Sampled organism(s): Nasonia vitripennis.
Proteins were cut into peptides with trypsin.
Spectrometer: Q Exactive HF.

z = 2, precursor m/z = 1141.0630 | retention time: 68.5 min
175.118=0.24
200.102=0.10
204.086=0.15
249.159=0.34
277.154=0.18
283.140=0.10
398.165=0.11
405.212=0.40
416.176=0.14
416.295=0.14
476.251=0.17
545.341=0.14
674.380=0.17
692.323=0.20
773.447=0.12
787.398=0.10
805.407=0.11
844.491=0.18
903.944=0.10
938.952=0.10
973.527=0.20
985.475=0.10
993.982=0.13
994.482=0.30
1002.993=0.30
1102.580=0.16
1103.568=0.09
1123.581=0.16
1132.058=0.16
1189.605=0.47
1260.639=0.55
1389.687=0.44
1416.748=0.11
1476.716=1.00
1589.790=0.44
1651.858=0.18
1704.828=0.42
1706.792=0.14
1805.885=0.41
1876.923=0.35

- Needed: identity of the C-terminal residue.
  R = arginine.

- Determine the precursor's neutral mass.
  That works out to 2280.111 Da: (m/z − 1.00728) × 2.

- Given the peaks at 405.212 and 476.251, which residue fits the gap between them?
  The difference is 71.039, which corresponds to alanine (A), residue mass 71.037.

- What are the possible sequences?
  - YIQATDLSEASEEAVEEKLR | confident

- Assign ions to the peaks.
  175.118 y1, 200.102 internal QA, 249.159 a2, 277.154 b2, 405.212 b3, 416.176 internal QATD, 416.295 y3, 476.251 b4, 545.341 y4, 674.380 y5, 692.323 b6, 773.447 y6, 787.398 b7-H2O, 805.407 b7, 844.491 y7, 938.952 y17^2, 973.527 y8, 993.982 y18-H2O^2, 994.482 y18-NH3^2, 1002.993 y18^2, 1102.580 y9, 1132.058 precursor-H2O^2, 1189.605 y10, 1260.639 y11, 1389.687 y12, 1476.716 y13, 1589.790 y14, 1704.828 y15, 1805.885 y16, 1876.923 y17

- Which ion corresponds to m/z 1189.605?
  The identity of the m/z 1189.605 peak is y10: the last 10 residues (SEEAVEEKLR), charge 1+.

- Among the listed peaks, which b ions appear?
  b2, b3, b4, b6 and b7.

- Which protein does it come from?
  ADF-H domain-containing protein (100113672, A0A7M7LJ61), residues 124 to 143.

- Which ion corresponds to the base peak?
  Assignment for m/z 1476.716: y13, i.e. the last 13 residues (SEASEEAVEEKLR), charge 1+.